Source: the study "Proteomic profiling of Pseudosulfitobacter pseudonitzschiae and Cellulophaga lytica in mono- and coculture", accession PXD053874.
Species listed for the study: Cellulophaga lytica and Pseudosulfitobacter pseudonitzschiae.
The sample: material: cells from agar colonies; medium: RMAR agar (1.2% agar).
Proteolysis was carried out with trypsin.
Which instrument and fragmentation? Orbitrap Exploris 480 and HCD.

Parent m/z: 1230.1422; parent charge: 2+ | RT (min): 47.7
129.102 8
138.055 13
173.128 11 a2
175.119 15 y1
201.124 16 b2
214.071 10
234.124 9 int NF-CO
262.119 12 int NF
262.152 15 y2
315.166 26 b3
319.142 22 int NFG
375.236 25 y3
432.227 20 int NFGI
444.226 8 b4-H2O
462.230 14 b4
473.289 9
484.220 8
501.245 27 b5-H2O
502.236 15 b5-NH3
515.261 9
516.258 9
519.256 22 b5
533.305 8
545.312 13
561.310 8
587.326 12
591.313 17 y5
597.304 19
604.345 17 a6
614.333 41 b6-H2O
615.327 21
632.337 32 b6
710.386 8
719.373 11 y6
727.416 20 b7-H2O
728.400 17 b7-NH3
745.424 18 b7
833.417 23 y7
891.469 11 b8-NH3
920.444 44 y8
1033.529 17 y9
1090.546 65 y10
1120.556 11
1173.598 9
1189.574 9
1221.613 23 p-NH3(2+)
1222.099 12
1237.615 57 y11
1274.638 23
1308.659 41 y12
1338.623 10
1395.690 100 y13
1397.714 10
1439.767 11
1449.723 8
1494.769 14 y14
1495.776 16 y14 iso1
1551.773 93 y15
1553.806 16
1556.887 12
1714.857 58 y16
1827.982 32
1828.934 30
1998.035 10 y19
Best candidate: TVNFGIIYGVSAFGLSNQTDLSR (prob. 0.90)
Molecular formula: C110H171N29O35; Precursor error: +8.4 ppm; Cleavages seen: 20 of 22; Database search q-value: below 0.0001; Source protein: DNA polymerase I (polA, F0RC33); Location: 777-799; Species: Cellulophaga lytica; Measured neutral mass: 2458.270 Da; Order not fixed by the main ion series: T1-V2, T19-D20